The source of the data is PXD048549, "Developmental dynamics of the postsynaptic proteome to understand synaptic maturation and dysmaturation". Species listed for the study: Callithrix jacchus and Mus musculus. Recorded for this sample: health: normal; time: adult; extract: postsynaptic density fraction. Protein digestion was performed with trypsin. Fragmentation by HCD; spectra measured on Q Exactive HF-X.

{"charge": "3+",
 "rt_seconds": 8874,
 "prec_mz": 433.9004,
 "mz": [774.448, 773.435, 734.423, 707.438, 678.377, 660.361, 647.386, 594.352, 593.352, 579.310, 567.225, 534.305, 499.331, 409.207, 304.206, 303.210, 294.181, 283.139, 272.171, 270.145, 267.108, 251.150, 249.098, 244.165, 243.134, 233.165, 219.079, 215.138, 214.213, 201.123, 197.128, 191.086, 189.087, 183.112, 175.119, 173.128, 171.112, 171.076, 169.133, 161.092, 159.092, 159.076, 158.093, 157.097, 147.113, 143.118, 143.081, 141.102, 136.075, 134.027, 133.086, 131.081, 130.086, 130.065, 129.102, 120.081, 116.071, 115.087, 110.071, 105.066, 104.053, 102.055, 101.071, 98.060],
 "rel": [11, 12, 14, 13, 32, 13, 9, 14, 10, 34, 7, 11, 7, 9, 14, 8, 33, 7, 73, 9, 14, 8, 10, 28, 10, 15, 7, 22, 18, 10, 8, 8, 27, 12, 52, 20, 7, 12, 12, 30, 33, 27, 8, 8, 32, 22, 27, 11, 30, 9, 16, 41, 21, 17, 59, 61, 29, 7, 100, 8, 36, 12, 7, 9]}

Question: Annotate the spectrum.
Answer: y1 +R at 175.119 | y2 +K at 303.210 | y4 +PV at 499.331 | y5 +C(cm) at 660.361 | y6 +L at 773.435 | y1-NH3 at 158.093 | a2 at 233.165 | imm E at 102.055 | imm H at 110.071 | imm F at 120.081

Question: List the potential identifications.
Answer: LFHELC(cm)PVKR
Match confidence: very strong
Competing matches: none in contention

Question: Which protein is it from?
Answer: DnaJ homolog subfamily C member 16 (Dnajc16, Q80TN4, Mus musculus), residues 368 to 377 (shared; other genes: 1).

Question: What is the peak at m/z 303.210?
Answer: The peak at m/z 303.210 is assigned to y2, which represents the last 2 residues (KR), charge 1+.

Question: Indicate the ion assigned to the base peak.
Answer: The identity of the m/z 110.071 peak is imm H: the immonium ion of histidine.

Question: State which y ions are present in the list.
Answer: y1, y2, y4, y5 and y6.